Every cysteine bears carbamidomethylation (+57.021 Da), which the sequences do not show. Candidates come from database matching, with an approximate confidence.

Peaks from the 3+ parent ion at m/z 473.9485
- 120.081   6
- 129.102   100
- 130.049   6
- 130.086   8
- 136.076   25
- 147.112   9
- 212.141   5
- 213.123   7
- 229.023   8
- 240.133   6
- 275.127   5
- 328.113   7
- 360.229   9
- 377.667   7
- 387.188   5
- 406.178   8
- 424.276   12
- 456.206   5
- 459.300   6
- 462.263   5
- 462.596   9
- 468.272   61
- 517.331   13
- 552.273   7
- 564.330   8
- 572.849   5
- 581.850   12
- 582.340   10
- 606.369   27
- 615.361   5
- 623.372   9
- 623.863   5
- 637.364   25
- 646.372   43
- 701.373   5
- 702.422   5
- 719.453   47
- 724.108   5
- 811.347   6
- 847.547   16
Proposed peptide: KEESVKLFRGVK, probability 99%
Mods: none; Molecular formula: C64H110N18O18; Theoretical neutral mass: 1418.8245 Da; Mass error: -0.6 ppm; Share of listed intensity explained: 74%; Cleavages seen: 8 of 11; Protein: Atlastin-1 (ATL1, Q8WXF7); Location: 395-406; Stretches of unproven order: S4-V5, R9-V11
Interpreted peaks:
120.08: immonium F
129.10: y1-18
130.09: y1-17
147.11: y1
240.13: b2-18
360.23: y6(2+)
387.19: b3
424.28: y7(2+)
456.21: b4-18
459.30: y4
468.27: precursor-17(3+)
517.33: y9(2+)
572.85: y10-18(2+)
581.85: y10(2+)
606.37: y5
637.36: b11(2+)
646.37: y11(2+)
701.37: b6
702.42: y6-17
719.45: y6
847.55: y7

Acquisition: Source organism: Homo sapiens. Experimental condition: material: frontal cortex; clinical group: Alzheimer's disease. The digest was prepared with Lys-N. Mass spectrometer: Orbitrap Eclipse. Fragmentation method: HCD.